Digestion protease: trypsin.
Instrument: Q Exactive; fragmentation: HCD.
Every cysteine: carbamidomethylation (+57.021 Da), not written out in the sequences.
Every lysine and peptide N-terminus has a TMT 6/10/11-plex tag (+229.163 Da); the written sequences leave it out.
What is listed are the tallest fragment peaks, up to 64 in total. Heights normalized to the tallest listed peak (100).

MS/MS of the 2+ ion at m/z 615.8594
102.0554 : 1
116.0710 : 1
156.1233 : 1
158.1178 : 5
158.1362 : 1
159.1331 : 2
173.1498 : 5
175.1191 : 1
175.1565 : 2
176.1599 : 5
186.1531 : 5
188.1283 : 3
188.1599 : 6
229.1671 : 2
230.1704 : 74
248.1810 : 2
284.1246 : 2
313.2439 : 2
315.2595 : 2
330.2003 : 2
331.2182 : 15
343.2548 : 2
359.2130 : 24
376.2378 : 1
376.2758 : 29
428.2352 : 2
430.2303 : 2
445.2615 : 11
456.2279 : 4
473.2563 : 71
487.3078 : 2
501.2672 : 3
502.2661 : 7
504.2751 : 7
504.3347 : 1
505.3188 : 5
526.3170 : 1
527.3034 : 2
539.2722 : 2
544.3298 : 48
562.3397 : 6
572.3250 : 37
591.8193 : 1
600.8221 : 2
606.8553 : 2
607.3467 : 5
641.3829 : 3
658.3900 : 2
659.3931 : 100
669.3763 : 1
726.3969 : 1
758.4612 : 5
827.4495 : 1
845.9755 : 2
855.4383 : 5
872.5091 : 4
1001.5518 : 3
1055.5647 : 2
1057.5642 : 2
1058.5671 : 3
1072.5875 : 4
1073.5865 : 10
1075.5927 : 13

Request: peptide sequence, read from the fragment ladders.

The 2+ precursor at m/z 615.8594 corresponds to a neutral mass of 1229.704 Da.

y series, C-terminal residue first, counted from water plus a proton (19.018):
y1 376.2758: +357.2580 = K(+229.16)
y2 505.3188: +129.0430 = E
y3 562.3397: +57.0209 = G
y4 659.3931: +97.0534 = P
y5 758.4612: +99.0681 = V
y6 872.5091: +114.0479 = N
From the last y ion to the whole peptide (MH+): 358.20 = E with the terminal +229.16

b ions read from the N-terminal end; the starting point is a proton (1.007):
b1 359.2130: +358.2057 = E with the terminal +229.16
b2 473.2563: +114.0433 = N
b3 572.3250: +99.0687 = V
b4 669.3763: +97.0513 = P
b5 726.3969: +57.0206 = G
b6 855.4383: +129.0414 = E
MH+ - H2O - last b ion: 357.26 = K(+229.16)

The sequence assigned to this spectrum is ENVPGEK, and its computed mass is 1229.702 Da.

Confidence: almost certain
Assignments: 102.06 immonium E, 230.17 whole tag, 284.12 int(PGE), 330.20 y(4)++, 331.22 a(1)+, 359.21 b(1)+, 376.28 y(1)+, 445.26 a(2)+, 456.23 b(2)-NH3+, 473.26 b(2)+, 487.31 y(2)-H2O+, 505.32 y(2)+, 544.33 a(3)+, 562.34 y(3)+, 572.33 b(3)+, 606.86 precursor-H2O++, 607.35 precursor-NH3++, 641.38 y(4)-H2O+, 659.39 y(4)+, 669.38 b(4)+, 726.40 b(5)+, 758.46 y(5)+, 827.45 a(6)+, 855.44 b(6)+, 872.51 y(6)+